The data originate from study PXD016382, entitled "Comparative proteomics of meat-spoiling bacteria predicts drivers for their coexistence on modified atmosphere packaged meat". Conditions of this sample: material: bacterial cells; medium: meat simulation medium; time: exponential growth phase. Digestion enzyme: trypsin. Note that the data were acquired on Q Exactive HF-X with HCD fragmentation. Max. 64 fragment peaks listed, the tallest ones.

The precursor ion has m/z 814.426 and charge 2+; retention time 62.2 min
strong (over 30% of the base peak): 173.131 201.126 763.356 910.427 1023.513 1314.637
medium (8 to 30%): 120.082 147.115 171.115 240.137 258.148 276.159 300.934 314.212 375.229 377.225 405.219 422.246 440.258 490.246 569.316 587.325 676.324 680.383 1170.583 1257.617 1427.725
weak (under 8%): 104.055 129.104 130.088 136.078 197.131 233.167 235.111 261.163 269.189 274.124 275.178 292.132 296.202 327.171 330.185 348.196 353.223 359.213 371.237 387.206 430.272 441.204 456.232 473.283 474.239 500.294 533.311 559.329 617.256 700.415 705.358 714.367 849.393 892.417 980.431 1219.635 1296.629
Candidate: SILGSFLFSGEDVEK
Reliability: secure, 99%
Other candidates: none in contention
Mods: none; Formula: C74H114N16O25; Explained intensity: 82%; Cleavages seen: 11 of 14; Protein: ABC-F family ATP-binding cassette domain-containing protein (RAK27_09130, A0AAW9JU80); Organism: Carnobacterium maltaromaticum; Order taken from the database: S1-I2, G10-D12
Peaks accounted for: 120.082 [immonium F], 129.104 [y1-H2O+], 130.088 [y1-NH3+], 147.115 [y1+], 171.115 [int LG], 173.131 [a2+], 201.126 [b2+], 233.167 [int FL-CO], 235.111 [int SF], 258.148 [y2-H2O+], 261.163 [int FL], 274.124 [int GSF-H2O], 276.159 [y2+], 292.132 [int GSF], 296.202 [b3-H2O+], 314.212 [b3+], 330.185 [int SFL-H2O], 348.196 [int SFL], 353.223 [b4-H2O+], 371.237 [b4+], 375.229 [y3+], 405.219 [int LGSF], 440.258 [b5-H2O+], 587.325 [b6-H2O+], 676.324 [y6+], 700.415 [b7-H2O+], 705.358 [y13-H2O++], 714.367 [y13++], 763.356 [y7+], 892.417 [y8-H2O+], 910.427 [y8+], 1023.513 [y9+], 1170.583 [y10+], 1257.617 [y11+], 1296.629 [y12-H2O+], 1314.637 [y12+], 1427.725 [y13+]